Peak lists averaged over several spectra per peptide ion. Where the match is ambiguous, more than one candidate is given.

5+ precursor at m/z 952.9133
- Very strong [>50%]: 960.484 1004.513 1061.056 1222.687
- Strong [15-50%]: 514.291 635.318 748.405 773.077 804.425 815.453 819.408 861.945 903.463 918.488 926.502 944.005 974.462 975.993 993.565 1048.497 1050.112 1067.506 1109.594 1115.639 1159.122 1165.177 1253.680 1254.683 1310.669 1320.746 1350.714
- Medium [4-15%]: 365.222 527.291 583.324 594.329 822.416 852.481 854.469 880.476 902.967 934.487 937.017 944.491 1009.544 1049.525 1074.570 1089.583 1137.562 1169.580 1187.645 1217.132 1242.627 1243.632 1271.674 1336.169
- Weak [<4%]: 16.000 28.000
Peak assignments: [(635.318, "y5"), (748.405, "y6 +L"), (960.484, "y8 +PD"), (1187.645, "y10 +VK"), (594.329, "y10^2"), (1350.714, "y11 +Y"), (804.425, "y14^2 +SGI"), (861.945, "y15^2 +D"), (918.488, "y16^2 +I"), (975.993, "y17^2 +D"), (1004.513, "y18^2 +G"), (1061.056, "y19^2 +I"), (1159.122, "y21^2 +PV"), (773.077, "y21^3"), (880.476, "b15^2"), (937.017, "b16^2 +L"), (993.565, "b17^2 +L"), (1050.112, "b18^2 +I"), (1115.639, "b19^2 +M"), (1165.177, "b20^2 +V"), (1222.687, "b21^2 +D"), (815.453, "b21^3"), (1320.746, "b23^2 +PV")]
Rank 1: ILAEWLTALRKDHPDLLIMVDPVIGDIDSGIYVKPDLPEAYR, 90%
Modified residues: none
Calculated mass: 4759.5299 Da
Backbone bonds with an ion: 18 of 41
Taxon: Escherichia coli
Stretches of unproven order: I1-D15, P22-V23, S29-I31, V33-K34, P35-D36, P38-R42

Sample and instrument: The material is from Escherichia coli. The fragments were produced by HCD.